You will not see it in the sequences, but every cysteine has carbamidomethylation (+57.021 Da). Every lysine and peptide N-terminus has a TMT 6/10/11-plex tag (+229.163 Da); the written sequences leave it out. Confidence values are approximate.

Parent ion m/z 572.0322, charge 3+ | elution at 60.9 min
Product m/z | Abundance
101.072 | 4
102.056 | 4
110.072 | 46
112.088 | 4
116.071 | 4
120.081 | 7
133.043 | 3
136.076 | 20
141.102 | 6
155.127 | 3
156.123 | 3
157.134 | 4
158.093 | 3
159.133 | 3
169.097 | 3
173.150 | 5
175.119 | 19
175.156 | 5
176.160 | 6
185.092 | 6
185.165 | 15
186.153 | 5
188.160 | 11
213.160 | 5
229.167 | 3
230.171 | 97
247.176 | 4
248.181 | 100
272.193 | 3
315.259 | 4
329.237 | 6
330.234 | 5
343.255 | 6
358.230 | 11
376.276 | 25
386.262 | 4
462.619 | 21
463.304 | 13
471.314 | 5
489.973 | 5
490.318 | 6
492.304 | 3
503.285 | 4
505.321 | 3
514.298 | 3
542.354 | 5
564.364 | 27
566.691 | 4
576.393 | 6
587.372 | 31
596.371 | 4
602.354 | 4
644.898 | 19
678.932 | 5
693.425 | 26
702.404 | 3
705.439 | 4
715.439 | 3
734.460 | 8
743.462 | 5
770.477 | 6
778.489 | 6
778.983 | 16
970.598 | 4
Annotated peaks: imm Q = 101.07, whole tag = 230.17, a(1) = 330.23, b(1) = 358.23, y(1) = 376.28, b(2) = 471.31, y(2) = 490.32, b(3) = 542.35, b(6)²⁺ = 564.36, y(3) = 587.37, y(8)²⁺ = 678.93, y(4) = 702.40
Sequence: QLALKDPNK (prob. 99%)
Modified residues: only the fixed ones; Chemical formula: C69[13C]12H139N16[15N]3O20; Matched intensity: 31%; Bond coverage: 7 of 8; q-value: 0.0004; Order not shown by the fragments: L4-K5

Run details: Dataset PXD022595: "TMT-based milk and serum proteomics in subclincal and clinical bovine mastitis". In terms of species, the sample is from Bos taurus. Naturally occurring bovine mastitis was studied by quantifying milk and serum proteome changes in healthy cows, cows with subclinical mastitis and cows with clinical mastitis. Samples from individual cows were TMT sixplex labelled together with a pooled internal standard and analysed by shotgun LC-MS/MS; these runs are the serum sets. BCA protein assay; 35 µg protein reduced (DTT), alkylated (IAA), acetone-precipitated, trypsin-digested; TMT sixplex labelling with pooled internal standard; DDA LC-MS/MS on Q Exactive. Conditions of this sample: material: serum. The enzyme used for digestion was trypsin. What were the spectra measured on? Q Exactive.